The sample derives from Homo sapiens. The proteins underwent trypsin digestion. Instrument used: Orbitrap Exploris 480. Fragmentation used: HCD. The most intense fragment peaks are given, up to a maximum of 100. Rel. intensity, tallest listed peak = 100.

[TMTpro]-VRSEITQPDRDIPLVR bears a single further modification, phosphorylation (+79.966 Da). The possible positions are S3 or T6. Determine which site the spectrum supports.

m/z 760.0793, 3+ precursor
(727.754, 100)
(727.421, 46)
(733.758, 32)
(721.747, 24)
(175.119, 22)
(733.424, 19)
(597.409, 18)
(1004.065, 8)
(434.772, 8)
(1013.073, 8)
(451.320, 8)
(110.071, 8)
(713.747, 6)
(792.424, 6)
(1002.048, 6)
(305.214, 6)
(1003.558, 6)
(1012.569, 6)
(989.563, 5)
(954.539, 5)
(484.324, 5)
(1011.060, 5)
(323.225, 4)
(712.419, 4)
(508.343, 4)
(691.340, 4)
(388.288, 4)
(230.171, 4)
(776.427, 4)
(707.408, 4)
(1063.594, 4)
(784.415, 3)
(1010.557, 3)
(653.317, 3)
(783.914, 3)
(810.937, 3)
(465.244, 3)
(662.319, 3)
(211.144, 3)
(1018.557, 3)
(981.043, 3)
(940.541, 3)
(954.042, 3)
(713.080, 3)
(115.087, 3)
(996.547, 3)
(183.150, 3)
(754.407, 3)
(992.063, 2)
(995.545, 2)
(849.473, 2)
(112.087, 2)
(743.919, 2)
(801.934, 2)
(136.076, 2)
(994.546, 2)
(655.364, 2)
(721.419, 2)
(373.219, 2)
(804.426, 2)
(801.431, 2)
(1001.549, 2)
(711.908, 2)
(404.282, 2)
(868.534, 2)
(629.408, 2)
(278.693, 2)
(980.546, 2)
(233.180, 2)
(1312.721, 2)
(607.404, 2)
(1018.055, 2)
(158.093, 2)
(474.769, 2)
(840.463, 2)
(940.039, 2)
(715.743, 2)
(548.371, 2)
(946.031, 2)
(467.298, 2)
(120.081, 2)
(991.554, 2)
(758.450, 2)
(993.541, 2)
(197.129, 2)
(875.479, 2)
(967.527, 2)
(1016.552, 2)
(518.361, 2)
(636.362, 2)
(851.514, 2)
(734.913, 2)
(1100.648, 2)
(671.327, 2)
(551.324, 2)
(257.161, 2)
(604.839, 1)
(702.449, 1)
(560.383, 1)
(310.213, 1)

It is on S3, making the peptide [TMTpro]-VRS[Phospho]EITQPDRDIPLVR. It is S3, and not T6, that fits y11 2+ at 655.364, y12 2+ at 711.908 and y13 2+ at 776.427.

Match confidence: 0.99
Annotation:
| m/z | ion |
|---|---|
| 112.087 | imm R-NH3 |
| 158.093 | y1-NH3 |
| 175.119 | y1 |
| 257.161 | y2-NH3 |
| 305.214 | whole tag |
| 310.213 | int PLV |
| 404.282 | b1 |
| 434.772 | y7 2+ |
| 467.298 | y4-NH3 |
| 484.324 | y4 |
| 560.383 | b2 |
| 597.409 | y5 |
| 604.839 | y10 2+ |
| 629.408 | b3-H3PO4 |
| 655.364 | y11 2+ |
| 711.908 | y12 2+ |
| 727.421 | precursor-H3PO4 3+ |
| 727.754 | precursor-H3PO4 3+ isotope |
| 734.913 | b10-H3PO4 2+ |
| 754.407 | precursor-NH3 3+ |
| 758.450 | b4-H3PO4 |
| 776.427 | y13 2+ |
| 792.424 | b11-H3PO4 2+ |
| 810.937 | y14-H3PO4 2+ |
| 851.514 | y7-NH3 |
| 868.534 | y7 |
| 954.042 | b14-H3PO4 2+ |
| 954.539 | b14-H3PO4 2+ isotope |
| 1063.594 | y9-NH3 |
| 1100.648 | b7-H3PO4 |
| 1312.721 | b9-H3PO4 |